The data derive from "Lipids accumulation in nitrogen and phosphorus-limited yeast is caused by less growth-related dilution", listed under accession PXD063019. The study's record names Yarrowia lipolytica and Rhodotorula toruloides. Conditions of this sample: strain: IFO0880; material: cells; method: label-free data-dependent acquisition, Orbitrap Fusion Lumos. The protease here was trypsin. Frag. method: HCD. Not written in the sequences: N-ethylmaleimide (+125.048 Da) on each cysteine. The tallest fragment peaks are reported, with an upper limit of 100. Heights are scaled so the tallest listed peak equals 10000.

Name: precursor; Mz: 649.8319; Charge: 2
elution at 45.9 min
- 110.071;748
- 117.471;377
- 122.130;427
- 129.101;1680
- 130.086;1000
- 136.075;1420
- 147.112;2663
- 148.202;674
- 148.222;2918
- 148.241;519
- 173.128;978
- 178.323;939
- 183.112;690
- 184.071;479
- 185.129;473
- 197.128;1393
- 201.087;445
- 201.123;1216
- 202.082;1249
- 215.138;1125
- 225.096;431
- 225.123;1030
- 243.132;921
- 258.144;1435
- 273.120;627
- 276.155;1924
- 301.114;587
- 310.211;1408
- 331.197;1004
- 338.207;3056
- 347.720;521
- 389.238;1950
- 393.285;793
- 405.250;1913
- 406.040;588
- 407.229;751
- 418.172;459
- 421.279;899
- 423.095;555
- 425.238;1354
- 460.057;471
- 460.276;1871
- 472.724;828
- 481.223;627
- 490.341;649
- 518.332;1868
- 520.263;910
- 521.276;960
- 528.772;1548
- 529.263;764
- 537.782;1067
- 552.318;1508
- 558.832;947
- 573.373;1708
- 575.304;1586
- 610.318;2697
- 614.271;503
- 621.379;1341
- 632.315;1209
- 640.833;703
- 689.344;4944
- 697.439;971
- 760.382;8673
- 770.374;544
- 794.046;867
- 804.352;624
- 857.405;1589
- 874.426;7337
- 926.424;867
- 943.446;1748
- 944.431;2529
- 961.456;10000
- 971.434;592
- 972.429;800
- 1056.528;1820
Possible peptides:
* [Glu->pyro-Glu]-ELLSNANDALEK	likely
Precursor neutral mass: 1297.649 Da
Fragment annotation: 129.101 y1-H2O, 130.086 y1-NH3, 147.112 y1, 173.128 int. LS-CO, 183.112 int. LS-H2O, 184.071 int. SN-H2O, 185.129 int. AL, 197.128 a2, 201.123 int. LS, 202.082 int. SN, 215.138 int. LE-CO, 225.123 b2, 243.132 int. LE, 258.144 y2-H2O, 273.120 int. SNA, 276.155 y2, 301.114 int. AND, 310.211 a3, 338.207 b3, 389.238 y3, 407.229 b4-H2O, 425.238 b4, 460.276 y4, 521.276 b5-H2O, 528.772 y10-H2O^2, 529.263 y10-NH3^2, 575.304 y5, 610.318 b6, 689.344 y6, 760.382 y7, 857.405 y8-NH3, 874.426 y8, 943.446 y9-H2O, 944.431 y9-NH3, 961.456 y9, 1056.528 y10-H2O